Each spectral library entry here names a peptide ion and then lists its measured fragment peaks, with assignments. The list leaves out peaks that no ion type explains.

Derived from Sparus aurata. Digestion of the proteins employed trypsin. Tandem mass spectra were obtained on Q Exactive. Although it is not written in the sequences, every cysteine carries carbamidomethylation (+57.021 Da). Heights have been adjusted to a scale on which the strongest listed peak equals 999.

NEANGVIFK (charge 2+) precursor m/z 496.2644
72.0811	260	immonium V
84.0445	98	immonium E-H2O
84.0809	123	immonium K-NH3
86.0965	999	immonium L/I
87.0554	149	a(1)
102.0548	157	immonium E
120.0803	95	immonium F
129.1016	170	y(1)-H2O
130.0856	87	y(1)-NH3
147.1119	198	y(1)
216.0966	178	a(2)
226.0808	85	b(2)-H2O
244.0913	134	b(2)
271.1383	55	internal-NGV
294.1795	144	y(2)
342.1750	37	internal-ANGV
407.2627	82	y(3)
677.3951	51	y(6)
748.4300	91	y(7)
Chance of being right: 99%

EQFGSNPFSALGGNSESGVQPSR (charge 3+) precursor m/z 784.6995
171.1120	104	internal-LG
175.1181	249	y(1)
202.0810	57	internal-SN
212.1021	100	internal-NP
217.0806	65	internal-SE
217.1323	136	internal-PF-CO
228.1327	67	internal-VQ
240.0965	310	b(2)-H2O
241.0812	85	b(2)-NH3
245.1269	78	internal-PF
258.1071	292	b(2)
314.1481	158	internal-PFS-H2O
332.1590	61	internal-PFS
342.1755	135	y(3)-NH3
359.1707	75	internal-NPF
359.2017	999	y(3)
387.1646	170	b(3)-H2O
403.1956	68	internal-PFSA
406.1700	111	internal-FGSN
444.1853	136	b(4)-H2O
469.2495	62	y(4)-H2O
470.2326	93	y(4)-NH3
487.2598	394	y(4)
531.2186	77	b(5)-H2O
586.3286	106	y(5)
643.3484	346	y(6)
645.2595	132	b(6)-H2O
663.2695	216	b(6)
730.3799	673	y(7)
859.4216	321	y(8)
946.4537	307	y(9)
976.4053	70	b(9)-H2O
1047.4531	59	b(10)-H2O
1048.4380	71	b(10)-NH3
1060.4960	137	y(10)
1065.4550	102	b(10)
1117.5159	275	y(11)
1156.5255	103	y(12)-H2O
1157.5156	223	y(12)-NH3
1174.5387	951	y(12)
1270.5970	69	y(13)-NH3
1287.6256	162	y(13)
1358.6565	56	y(14)
1445.6903	105	y(15)
Chance of being right: 99%

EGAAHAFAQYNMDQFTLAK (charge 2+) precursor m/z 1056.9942
147.1115	548	y(1)
187.0698	233	b(2)
201.1217	323	y(2)-NH3
209.1015	390	internal-AH
218.1484	439	y(2)
244.0912	707	internal-DQ
258.1070	253	b(3)
278.1108	242	internal-YN
331.2321	505	y(3)
375.1303	372	internal-MDQ
427.2065	244	internal-AHAF
432.2789	419	y(4)
438.2067	543	a(5)
448.1920	347	b(5)-H2O
466.2017	628	b(5)
509.2423	347	a(6)
519.2277	332	b(6)-H2O
537.2378	999	b(6)
579.3471	291	y(5)
666.2974	220	b(7)-H2O
684.3060	620	b(7)
707.4034	248	y(6)
755.3395	281	b(8)
865.3862	326	b(9)-H2O
892.9212	433	y(15)^2
1047.9785	393	prec-H2O^2
1048.4800	771	prec-NH3^2
1067.5148	280	y(9)
1230.5697	489	y(10)
1341.6143	251	y(11)-NH3
1358.6384	343	y(11)
1406.5643	330	b(13)
1429.6704	520	y(12)
1534.6271	315	b(14)
1576.7308	786	y(13)
1647.7715	719	y(14)
1681.6906	213	b(15)
Chance of being right: 99%